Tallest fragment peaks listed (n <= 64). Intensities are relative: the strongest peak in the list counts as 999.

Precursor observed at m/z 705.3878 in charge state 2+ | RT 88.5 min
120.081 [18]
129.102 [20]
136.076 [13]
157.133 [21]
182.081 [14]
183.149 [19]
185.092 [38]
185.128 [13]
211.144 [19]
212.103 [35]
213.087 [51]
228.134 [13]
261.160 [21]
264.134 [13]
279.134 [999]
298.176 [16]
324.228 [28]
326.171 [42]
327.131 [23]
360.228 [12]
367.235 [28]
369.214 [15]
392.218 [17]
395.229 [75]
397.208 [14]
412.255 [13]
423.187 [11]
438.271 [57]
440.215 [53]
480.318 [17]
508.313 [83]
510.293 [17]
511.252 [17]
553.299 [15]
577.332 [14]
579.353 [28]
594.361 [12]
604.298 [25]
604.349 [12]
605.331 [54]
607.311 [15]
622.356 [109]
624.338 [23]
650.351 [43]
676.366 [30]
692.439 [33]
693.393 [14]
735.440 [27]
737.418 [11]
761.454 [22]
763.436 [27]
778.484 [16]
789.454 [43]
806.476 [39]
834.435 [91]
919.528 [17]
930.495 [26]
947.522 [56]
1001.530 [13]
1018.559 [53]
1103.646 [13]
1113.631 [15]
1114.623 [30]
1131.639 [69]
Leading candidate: ALPSPILNPDIPY
Confidence: 0.99
Other candidates: n/a
Chemical formula: C67H104N14O19
Calculated monoisotopic mass: 1408.7602 Da
Mass error: +0.6 ppm
Cleavages seen: 8 of 12
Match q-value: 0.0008
Protein match: Aldehyde dehydrogenase X, mitochondrial (ALDH1B1, P30837)
Residues: 24-36
Taxon: Homo sapiens
Peak identities:
120.081 [18] [?]
129.102 [20] [?]
136.076 [13] [Imm-Y]
157.133 [21] [a2]
182.081 [14] [y1]
183.149 [19] [int LP-CO]
185.092 [38] [int PS]
185.128 [13] [b2]
211.144 [19] [int LP]
212.103 [35] [int NP]
213.087 [51] [int PD]
228.134 [13] [int LN]
261.160 [21] [?]
264.134 [13] [?]
279.134 [999] [y2]
298.176 [16] [int LPS]
324.228 [28] [int PIL]
326.171 [42] [int PDI]
327.131 [23] [int NPD]
360.228 [12] [?]
367.235 [28] [?]
369.214 [15] [b4]
392.218 [17] [y3]
395.229 [75] [int LPSP]
397.208 [14] [?]
412.255 [13] [?]
423.187 [11] [?]
438.271 [57] [int PILN]
440.215 [53] [int LNPD]
480.318 [17] [?]
508.313 [83] [int PSPIL]
510.293 [17] [?]
511.252 [17] [?]
553.299 [15] [?]
577.332 [14] [?]
579.353 [28] [b6]
594.361 [12] [?]
604.298 [25] [y5]
604.349 [12] [?]
605.331 [54] [?]
607.311 [15] [?]
622.356 [109] [int PSPILN]
624.338 [23] [?]
650.351 [43] [int PILNPD]
676.366 [30] [?]
692.439 [33] [b7]
693.393 [14] [?]
735.440 [27] [?]
737.418 [11] [?]
761.454 [22] [?]
763.436 [27] [?]
778.484 [16] [a8]
789.454 [43] [b8-NH3]
806.476 [39] [b8]
834.435 [91] [?]
919.528 [17] [?]
930.495 [26] [?]
947.522 [56] [?]
1001.530 [13] [b10-NH3]
1018.559 [53] [b10]
1103.646 [13] [a11]
1113.631 [15] [b11-H2O]
1114.623 [30] [b11-NH3]
1131.639 [69] [b11]

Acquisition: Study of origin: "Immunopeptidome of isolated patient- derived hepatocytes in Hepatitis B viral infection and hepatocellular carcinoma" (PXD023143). The material is from Homo sapiens. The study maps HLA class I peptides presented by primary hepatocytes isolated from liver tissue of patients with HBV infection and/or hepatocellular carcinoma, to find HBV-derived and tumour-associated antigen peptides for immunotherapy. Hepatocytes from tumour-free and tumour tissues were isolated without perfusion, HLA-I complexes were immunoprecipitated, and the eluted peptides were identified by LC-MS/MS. Experimental condition: extract: HLA-I bound peptides (immunoprecipitation). Prep note: protease digestion skipped. Spectra were recorded on Orbitrap Fusion Lumos using HCD fragmentation.